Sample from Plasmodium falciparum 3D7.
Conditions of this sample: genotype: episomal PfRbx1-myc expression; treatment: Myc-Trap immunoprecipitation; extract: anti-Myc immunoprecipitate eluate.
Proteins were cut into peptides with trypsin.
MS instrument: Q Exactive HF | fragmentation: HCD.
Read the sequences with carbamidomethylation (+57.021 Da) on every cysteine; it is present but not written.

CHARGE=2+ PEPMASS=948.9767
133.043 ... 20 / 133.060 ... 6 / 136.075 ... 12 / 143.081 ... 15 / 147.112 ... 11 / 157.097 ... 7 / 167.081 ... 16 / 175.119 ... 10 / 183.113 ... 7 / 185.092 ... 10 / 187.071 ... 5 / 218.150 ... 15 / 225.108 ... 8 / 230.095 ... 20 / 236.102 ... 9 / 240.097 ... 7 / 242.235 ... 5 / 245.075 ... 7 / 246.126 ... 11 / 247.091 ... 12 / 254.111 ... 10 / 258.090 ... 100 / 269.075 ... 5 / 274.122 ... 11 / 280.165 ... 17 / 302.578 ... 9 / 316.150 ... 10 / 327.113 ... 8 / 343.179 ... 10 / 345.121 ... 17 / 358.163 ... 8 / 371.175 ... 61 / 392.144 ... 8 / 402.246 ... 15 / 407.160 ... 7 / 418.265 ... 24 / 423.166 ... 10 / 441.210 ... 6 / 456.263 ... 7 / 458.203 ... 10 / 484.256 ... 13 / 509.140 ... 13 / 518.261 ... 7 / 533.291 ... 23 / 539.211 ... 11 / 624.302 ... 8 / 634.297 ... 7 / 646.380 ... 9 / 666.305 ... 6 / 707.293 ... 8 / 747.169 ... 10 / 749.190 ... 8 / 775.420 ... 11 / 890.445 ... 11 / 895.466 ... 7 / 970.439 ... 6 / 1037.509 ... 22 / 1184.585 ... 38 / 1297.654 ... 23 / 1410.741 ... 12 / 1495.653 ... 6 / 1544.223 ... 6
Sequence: AASPCIIFFDEIDSLAK, probability 99%
Modifications: only the fixed ones; Theoretical neutral mass: 1895.9339 Da; Error: +2.6 ppm; Matched intensity: 45%; Protein: Putative cell division cycle ATPase (PF07_0047, P46468); Location: 1025-1041; Protein's organism: Plasmodium falciparum; Stretches of unproven order: S3-C5, S14-L15
Assignments:
371.175: internal-PCI
1184.585: y10
418.265: y4
533.291: y5
1297.654: y11
1037.509: y9
133.043: imm(C(cam))
345.121: internal-SPC
143.081: b2
218.150: y2
484.256: internal-PCII
1410.741: y12
890.445: y8
147.112: y1
775.420: y7
539.211: internal-FFDE
458.203: internal-SPCI
316.150: internal-IDS
646.380: y6
327.113: internal-SPC-H2O
392.144: internal-FDE